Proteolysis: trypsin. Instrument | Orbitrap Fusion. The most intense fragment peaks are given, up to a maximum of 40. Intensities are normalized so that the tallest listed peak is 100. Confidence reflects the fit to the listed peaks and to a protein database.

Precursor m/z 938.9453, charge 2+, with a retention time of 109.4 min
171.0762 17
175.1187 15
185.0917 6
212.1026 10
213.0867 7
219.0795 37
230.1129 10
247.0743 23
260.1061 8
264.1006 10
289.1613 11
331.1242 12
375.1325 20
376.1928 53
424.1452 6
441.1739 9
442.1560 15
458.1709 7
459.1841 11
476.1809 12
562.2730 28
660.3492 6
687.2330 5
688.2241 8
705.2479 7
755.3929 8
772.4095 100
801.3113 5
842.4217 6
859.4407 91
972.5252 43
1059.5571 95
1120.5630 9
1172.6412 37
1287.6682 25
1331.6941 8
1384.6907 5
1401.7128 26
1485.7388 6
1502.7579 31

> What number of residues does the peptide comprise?
Its length is 16 residues.

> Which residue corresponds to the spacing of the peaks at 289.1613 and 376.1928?
Delta = 87.0315; match: serine (S) (residue mass 87.0320).

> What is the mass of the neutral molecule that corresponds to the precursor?
1875.876 Da, found by subtracting 1.00728 from the m/z and multiplying the difference by 2.

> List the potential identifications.
DMQTNDLSLSPLWSNR
P(correct): 0.99

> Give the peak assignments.
y1: 175.1187
SP internal: 185.0917
QT-H2O internal: 212.1026
a2: 219.0795
QT internal: 230.1129
b2: 247.0743
MQ internal: 260.1061
y2: 289.1613
TND internal: 331.1242
b3: 375.1325
y3: 376.1928
b4-H2O: 458.1709
QTND internal: 459.1841
b4: 476.1809
y4: 562.2730
b6-H2O: 687.2330
b6-NH3: 688.2241
b6: 705.2479
y6: 772.4095
b7-NH3: 801.3113
y7-NH3: 842.4217
y7: 859.4407
y8: 972.5252
y9: 1059.5571
y10: 1172.6412
y11: 1287.6682
y12-NH3: 1384.6907
y12: 1401.7128
y13-NH3: 1485.7388
y13: 1502.7579